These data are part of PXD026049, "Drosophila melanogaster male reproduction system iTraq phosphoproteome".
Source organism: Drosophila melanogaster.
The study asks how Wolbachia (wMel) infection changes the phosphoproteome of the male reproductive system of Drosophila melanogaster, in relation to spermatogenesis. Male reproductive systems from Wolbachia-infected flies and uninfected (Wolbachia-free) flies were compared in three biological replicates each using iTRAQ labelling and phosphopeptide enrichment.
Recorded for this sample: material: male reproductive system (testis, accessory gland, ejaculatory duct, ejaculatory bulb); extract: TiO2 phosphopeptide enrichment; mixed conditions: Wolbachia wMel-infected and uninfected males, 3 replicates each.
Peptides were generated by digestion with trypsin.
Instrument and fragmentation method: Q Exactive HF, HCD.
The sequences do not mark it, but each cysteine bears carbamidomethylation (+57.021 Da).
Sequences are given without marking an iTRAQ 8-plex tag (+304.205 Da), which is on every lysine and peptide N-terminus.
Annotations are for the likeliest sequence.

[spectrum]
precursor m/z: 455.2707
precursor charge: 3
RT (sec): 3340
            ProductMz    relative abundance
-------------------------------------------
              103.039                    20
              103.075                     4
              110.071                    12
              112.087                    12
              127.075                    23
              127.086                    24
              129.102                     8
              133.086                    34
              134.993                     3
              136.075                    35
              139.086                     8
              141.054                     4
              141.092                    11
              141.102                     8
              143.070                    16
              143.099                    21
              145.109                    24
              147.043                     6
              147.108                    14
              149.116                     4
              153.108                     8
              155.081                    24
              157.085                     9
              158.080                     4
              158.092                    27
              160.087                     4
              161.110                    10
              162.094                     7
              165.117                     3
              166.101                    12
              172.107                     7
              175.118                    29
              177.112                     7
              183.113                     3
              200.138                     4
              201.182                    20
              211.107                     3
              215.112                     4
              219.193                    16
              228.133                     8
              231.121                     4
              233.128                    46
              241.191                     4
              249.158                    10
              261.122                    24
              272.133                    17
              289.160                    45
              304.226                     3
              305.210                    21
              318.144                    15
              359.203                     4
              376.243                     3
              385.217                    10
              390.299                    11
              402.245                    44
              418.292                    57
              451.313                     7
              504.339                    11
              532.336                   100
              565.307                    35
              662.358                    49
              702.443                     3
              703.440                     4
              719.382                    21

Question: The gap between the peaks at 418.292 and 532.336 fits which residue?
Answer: The gap equals 114.044 and corresponds to asparagine (N), which has a residue mass of 114.043.

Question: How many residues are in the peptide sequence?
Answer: Residues: 10.

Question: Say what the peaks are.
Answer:
immonium R-NH3 112.087
internal GP-CO 127.086
immonium Y 136.075
internal GP 155.081
y1-NH3+ 158.092
y1+ 175.118
internal NL-CO 200.138
y2-NH3+ 215.112
internal NL 228.133
internal PY-CO 233.128
internal PY 261.122
y3-NH3+ 272.133
y3+ 289.160
whole tag 305.210
internal GPY 318.144
y4-NH3+ 385.217
a1+ 390.299
y4+ 402.245
b1+ 418.292
a2+ 504.339
b2+ 532.336
y5+ 565.307
y6+ 662.358
b4+ 702.443
y7+ 719.382

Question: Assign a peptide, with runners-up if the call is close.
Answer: LNLGPYLGGR
Probability: 99%

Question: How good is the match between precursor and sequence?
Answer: The theoretical value, m/z 455.2715, yields a relative error of -1.7 ppm.

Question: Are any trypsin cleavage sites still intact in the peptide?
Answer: There are none.

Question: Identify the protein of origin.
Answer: Ductus ejaculatorius peptide 99B (Dup99B, P81160), residues 42 to 51.